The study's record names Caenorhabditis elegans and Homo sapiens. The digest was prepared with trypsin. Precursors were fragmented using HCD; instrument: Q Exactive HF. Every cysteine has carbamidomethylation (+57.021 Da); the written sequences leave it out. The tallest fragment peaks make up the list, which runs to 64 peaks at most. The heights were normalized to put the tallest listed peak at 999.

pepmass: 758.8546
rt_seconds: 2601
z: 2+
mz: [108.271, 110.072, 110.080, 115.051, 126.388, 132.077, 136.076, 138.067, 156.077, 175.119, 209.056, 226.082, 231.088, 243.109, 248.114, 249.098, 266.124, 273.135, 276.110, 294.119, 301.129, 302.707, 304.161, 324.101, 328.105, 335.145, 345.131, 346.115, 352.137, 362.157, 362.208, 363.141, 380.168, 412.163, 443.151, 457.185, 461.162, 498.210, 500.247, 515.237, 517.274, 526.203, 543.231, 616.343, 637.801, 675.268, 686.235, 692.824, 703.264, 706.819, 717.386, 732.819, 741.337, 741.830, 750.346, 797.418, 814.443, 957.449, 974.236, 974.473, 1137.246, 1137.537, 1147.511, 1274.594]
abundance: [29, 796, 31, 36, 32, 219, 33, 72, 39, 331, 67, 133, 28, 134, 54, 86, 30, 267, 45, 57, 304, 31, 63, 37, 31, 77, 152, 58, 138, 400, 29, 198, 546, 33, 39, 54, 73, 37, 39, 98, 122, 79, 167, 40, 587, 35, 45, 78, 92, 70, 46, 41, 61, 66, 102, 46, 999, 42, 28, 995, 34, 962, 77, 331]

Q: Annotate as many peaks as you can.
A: 110.072 imm. H, 136.076 imm. Y, 175.119 y1, 226.082 b2-NH3, 243.109 b2, 266.124 int QH, 273.135 int HY-CO, 301.129 int HY, 304.161 y2, 324.101 int YC, 362.157 b3-H2O, 363.141 b3-NH3, 380.168 b3, 461.162 int HYC, 500.247 y4-NH3, 515.237 a4, 517.274 y4, 526.203 b4-NH3, 543.231 b4, 616.343 y5, 637.801 y10²⁺, 675.268 a5, 686.235 b5-NH3, 692.824 y11-H2O²⁺, 703.264 b5, 717.386 y6, 750.346 precursor-NH3²⁺, 797.418 y7-NH3, 814.443 y7, 957.449 y8-NH3, 974.473 y8, 1137.537 y9, 1274.594 y10

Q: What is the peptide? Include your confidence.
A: NQHYCPTVNVER
ID confidence: very strong

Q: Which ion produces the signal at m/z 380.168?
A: Ion: b3. m/z: 380.168. Corresponds to the first 3 residues (NQH), charge 1+.

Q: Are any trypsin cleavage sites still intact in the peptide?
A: No, none.